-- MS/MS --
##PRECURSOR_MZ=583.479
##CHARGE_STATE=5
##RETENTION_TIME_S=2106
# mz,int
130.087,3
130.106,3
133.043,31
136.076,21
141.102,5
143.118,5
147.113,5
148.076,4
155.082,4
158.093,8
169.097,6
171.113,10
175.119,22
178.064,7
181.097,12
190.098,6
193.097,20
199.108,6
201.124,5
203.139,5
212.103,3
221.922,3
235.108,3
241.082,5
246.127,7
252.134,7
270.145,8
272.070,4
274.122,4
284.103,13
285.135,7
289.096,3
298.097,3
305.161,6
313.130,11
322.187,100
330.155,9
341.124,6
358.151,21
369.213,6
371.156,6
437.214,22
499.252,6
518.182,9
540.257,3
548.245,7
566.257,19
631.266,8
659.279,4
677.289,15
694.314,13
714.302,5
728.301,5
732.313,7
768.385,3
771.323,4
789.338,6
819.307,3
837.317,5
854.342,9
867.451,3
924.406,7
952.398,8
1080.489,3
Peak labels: 133.04 (imm(C(cam))) | 136.08 (imm(Y)) | 141.10 (int PA-CO) | 143.12 (int AV-CO) | 158.09 (y_1-NH3) | 169.10 (int PA) | 171.11 (int AV) | 175.12 (y_1) | 181.10 (int PT-H2O) | 193.10 (a_1) | 199.11 (int PT) | 246.13 (int C[Carbamidomethyl]L-CO) | 252.13 (int PTA-H2O) | 270.15 (int PTA) | 274.12 (int C[Carbamidomethyl]L) | 289.10 (int C[Carbamidomethyl]Q) | 298.10 (int HC[Carbamidomethyl]) | 305.16 (y_2-NH3) | 322.19 (y_2) | 330.16 (a_2) | 358.15 (b_2) | 369.21 (int PTAV) | 371.16 (int PASD) | 437.21 (y_3) | 499.25 (int PASDK) | 518.18 (b_3) | 548.25 (y_4-H2O) | 566.26 (y_4) | 631.27 (b_4) | 677.29 (y_5-NH3) | 694.31 (y_5) | 714.30 (b_5-H2O) | 732.31 (b_5) | 771.32 (b_6-H2O) | 789.34 (b_6) | 837.32 (y_6-NH3) | 854.34 (y_6) | 924.41 (a_7) | 952.40 (b_7) | 1080.49 (b_8)
Ranking:
- [Carbamidomethyl]-YHC[Carbamidomethyl]LTGYKPASDKPTAVIC[Carbamidomethyl]QEDFR	0.70
Neutral mass: 2912.359 Da

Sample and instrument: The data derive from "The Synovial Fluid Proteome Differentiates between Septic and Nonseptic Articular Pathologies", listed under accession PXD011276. This one is from Equus caballus. Experimental condition: material: synovial fluid; health: healthy; collection: post mortem, abattoir; extract: ProteoMiner low-abundance protein enrichment, on-bead tryptic digest. Peptides were produced with trypsin as the protease. Spectra were acquired on Q Exactive.